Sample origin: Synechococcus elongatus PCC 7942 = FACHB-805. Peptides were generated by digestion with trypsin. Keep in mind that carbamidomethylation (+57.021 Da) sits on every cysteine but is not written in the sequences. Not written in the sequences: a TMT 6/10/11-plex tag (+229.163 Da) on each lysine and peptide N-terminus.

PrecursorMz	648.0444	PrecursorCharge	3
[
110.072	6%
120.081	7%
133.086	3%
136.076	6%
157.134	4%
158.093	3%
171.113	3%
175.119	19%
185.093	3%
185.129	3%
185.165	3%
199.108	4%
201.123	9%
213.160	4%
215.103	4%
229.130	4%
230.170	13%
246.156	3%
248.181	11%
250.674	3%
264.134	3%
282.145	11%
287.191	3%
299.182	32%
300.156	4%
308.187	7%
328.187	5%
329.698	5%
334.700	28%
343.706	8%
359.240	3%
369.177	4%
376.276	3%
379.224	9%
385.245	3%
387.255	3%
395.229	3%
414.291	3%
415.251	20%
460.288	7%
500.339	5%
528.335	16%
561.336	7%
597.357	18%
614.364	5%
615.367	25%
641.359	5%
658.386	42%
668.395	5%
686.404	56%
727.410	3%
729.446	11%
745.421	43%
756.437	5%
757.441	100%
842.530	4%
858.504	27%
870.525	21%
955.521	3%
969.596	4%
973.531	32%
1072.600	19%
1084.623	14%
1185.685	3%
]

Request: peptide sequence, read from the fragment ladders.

Precursor m/z 648.0444 at 3+ works out to 1941.111 Da neutral mass.

Stepping through the y ions from the C-terminus, beginning from water plus a proton (19.018):
y1 175.119: +156.101 = R
y2 246.156: +71.037 = A
y3 359.240: +113.084 = L/I
y4 460.288: +101.048 = T
y5 561.336: +101.048 = T
y6 658.386: +97.050 = P
y7 745.421: +87.035 = S
y8 858.504: +113.083 = L/I
y9 973.531: +115.027 = D
y10 1072.600: +99.069 = V
y11 1185.685: +113.085 = L/I
Step from the last y ion to MH+: 756.43 = an unassigned stretch

b series, read from the N-terminus, starting from a proton (1.007):
b1 287.191: +286.184 = G with the terminal +229.16
b2 415.251: +128.060 = Q
b3 528.335: +113.084 = L/I
b4 615.367: +87.032 = S
b5 686.404: +71.037 = A
b6 757.441: +71.037 = A
b7 870.525: +113.084 = L/I
b8 969.596: +99.071 = V
b9 1084.623: +115.027 = D

Matched peptide: GQISAAIVDLSPTTIAR. Calculated mass: 1941.110 Da. The ladders do not distinguish L from I.

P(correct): 0.99
Assigned peaks:
ion	m/z
y1	175.119
y2	246.156
y3	359.240
y4	460.288
y5	561.336
y6	658.386
y6²⁺	329.698
y7	745.421
y8	858.504
y9	973.531
y10	1072.600
y11	1185.685
b1	287.191
b2	415.251
b3	528.335
b4	615.367
b5	686.404
b6	757.441
b7	870.525
b8	969.596
b9	1084.623
y1-NH3	158.093
y2-NH3	229.130
y6-NH3	641.359
y7-H2O	727.410
y9-H2O	955.521
b4-H2O	597.357
b5-H2O	668.395
a2	387.255
a3	500.339
a6	729.446
a7	842.530
int(AI-CO)	157.134
int(PT-CO)	171.113
int(SP)	185.093
int(AI)	185.129
int(IV-CO)	185.165
int(PT)	199.108
int(IS)	201.123
int(IV)	213.160
int(VD)	215.103
int(PTT-H2O)	282.145
int(PTT)	300.156
int(IVD)	328.187
intact tag	230.170